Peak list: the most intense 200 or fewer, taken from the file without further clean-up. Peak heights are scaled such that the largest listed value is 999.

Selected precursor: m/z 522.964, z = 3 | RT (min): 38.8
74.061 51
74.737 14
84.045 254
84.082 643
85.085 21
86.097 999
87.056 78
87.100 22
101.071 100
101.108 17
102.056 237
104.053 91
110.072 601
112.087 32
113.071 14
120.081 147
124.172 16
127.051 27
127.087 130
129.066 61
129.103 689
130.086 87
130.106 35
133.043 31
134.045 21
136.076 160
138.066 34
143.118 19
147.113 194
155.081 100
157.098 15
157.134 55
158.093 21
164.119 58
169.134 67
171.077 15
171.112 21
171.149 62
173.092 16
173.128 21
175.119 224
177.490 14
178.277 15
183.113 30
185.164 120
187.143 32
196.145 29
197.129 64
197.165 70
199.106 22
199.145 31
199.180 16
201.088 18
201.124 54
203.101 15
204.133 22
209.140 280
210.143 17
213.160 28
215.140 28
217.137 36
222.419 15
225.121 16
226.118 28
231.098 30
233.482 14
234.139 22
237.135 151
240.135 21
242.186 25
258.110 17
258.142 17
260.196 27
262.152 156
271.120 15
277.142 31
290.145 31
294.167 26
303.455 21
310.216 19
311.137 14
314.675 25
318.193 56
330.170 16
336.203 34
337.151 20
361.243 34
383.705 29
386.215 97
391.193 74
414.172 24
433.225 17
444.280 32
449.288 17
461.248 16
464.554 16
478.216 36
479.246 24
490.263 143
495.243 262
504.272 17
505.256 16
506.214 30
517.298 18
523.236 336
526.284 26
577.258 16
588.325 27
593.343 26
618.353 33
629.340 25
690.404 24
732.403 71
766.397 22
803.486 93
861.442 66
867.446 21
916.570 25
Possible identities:
- HVVLGSIENKVESR: 99%
Calculated monoisotopic mass: 1565.8526 Da
Explained intensity: 47%
Bond coverage: 11 of 13
Neutral mass: 1565.870 Da
Order not shown by the fragments: H1-V2, G5-S6
Peak labels: 84.045 is imm. E-H2O, 84.082 is imm. K-NH3, 85.085 is imm. K-NH3 isotope, 86.097 is imm. L/I, 87.056 is imm. N, 87.100 is imm. L/I isotope, 101.108 is imm. K, 102.056 is imm. E, 110.072 is imm. H, 112.087 is imm. R-NH3, 158.093 is y1-NH3+, 175.119 is y1+, 209.140 is a2+, 210.143 is a2+ isotope, 237.135 is b2+, 262.152 is y2+, 318.193 is b3-H2O+, 336.203 is b3+, 391.193 is y3+, 449.288 is b4+, 490.263 is y4+, 593.343 is b6+, 618.353 is y5+, 732.403 is y6+, 861.442 is y7+

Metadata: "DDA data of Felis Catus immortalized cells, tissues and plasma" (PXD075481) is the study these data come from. Origin (species): Felis catus. Tissue homogenized in 8 M urea, reduced (TCEP), alkylated (iodoacetamide), trypsin digested, C18 cleaned; nanoLC DDA on Q Exactive HF, mostly 4 h gradients, three replicate runs per tissue. Conditions of this sample: material: brain tissue; health: healthy. Proteolysis: trypsin. The mass spectrometer used was Q Exactive HF, with HCD as the fragmentation method.